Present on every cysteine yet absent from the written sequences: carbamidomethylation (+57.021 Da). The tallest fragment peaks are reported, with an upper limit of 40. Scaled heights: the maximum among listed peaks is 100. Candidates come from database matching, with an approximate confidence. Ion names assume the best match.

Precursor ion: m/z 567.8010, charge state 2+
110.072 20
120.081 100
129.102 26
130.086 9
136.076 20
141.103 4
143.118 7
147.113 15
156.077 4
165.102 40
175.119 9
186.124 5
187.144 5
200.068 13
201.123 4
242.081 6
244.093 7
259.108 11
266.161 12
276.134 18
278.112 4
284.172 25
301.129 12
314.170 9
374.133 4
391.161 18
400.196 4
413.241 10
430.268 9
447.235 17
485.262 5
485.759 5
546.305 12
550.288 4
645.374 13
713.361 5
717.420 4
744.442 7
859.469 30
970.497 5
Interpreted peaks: y1 147.113 | y2 284.172 | y3 447.235 | y4 546.305 | y5 645.374 | y6 744.442 | y7 859.469 | b2 276.134 | b3 391.161 | y1-H2O 129.102 | y1-NH3 130.086 | y2-H2O 266.161 | y8-H2O 2+ 485.262 | b2-NH3 259.108 | b3-NH3 374.133 | int(QD) 244.093 | int(YH) 301.129 | int(DVV) 314.170 | int(VYH) 400.196 | int(DVVV) 413.241 | immonium H 110.072 | immonium F 120.081 | immonium Y 136.076 | y8-H2O 2+ 13C 485.759
Suggested sequence: FQDVVVYHK [99%]
PTMs: none; Chemical formula: C54H79N13O14; Monoisotopic mass: 1133.5869 Da; Protein: Uncharacterized protein (GEV33_011200, A0A8J6HC23); Location: 1409-1417; Residues whose order the peaks leave open: F1-Q2

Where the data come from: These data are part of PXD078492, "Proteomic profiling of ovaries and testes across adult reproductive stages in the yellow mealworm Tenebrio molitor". The specimen is from Tenebrio molitor. The sample: material: ovary; time: 1 days post-eclosion. Digestion: trypsin. Precursors were fragmented using HCD; instrument: Q Exactive HF.